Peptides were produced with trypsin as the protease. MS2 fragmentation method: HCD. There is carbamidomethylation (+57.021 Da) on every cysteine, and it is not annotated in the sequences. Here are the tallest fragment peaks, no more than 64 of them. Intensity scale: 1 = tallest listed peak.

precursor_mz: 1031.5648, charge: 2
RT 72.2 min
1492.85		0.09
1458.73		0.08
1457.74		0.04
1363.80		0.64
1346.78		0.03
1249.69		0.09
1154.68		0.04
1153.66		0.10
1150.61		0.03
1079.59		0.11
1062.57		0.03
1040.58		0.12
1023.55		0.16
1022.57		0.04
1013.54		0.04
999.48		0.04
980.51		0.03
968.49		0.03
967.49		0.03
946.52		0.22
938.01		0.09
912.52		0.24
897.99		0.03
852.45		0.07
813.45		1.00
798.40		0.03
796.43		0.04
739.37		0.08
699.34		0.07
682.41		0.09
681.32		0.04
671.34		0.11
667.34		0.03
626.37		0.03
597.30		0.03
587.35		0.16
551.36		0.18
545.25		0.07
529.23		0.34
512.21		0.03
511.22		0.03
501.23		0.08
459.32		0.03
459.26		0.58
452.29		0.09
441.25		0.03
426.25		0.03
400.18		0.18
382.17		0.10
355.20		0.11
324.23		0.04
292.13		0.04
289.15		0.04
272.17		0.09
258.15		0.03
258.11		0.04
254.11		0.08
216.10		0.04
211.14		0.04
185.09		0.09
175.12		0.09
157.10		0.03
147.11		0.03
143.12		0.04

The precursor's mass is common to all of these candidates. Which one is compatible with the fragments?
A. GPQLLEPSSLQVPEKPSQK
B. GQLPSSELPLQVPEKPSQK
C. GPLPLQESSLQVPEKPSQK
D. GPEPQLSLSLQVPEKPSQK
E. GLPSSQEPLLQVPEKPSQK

Which one? E, GLPSSQEPLLQVPEKPSQK.

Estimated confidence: very strong, 99%
Fragment matches: 147.11 is y1+, 459.26 is y4+, 587.35 is y5+, 813.45 is y7+, 912.52 is y8+, 1040.58 is y9+, 1153.66 is y10+, 1363.80 is y12+, 682.41 is y12++, 1492.85 is y13+, 897.99 is y16++, 946.52 is y17++, 355.20 is b4+, 699.34 is b7+, 1022.57 is b10+, 1150.61 is b11+, 1249.69 is b12+, 258.15 is y2-NH3+, 441.25 is y4-H2O+, 796.43 is y7-NH3+, 1023.55 is y9-NH3+, 1346.78 is y12-NH3+, 938.01 is y17-NH3++, 681.32 is b7-H2O+, 1457.74 is b14-H2O+, 1458.73 is b14-NH3+, 143.12 is a2+, 671.34 is a7+, 157.10 is int(PS-CO), 185.09 is int(PS), 211.14 is int(LP), 216.10 is int(SQ), 258.11 is int(QE), 324.23 is int(PLL), 400.18 is int(PSSQ), 452.29 is int(PLLQ), 529.23 is int(PSSQE), 551.36 is int(PLLQV), 667.34 is int(PEKPSQ)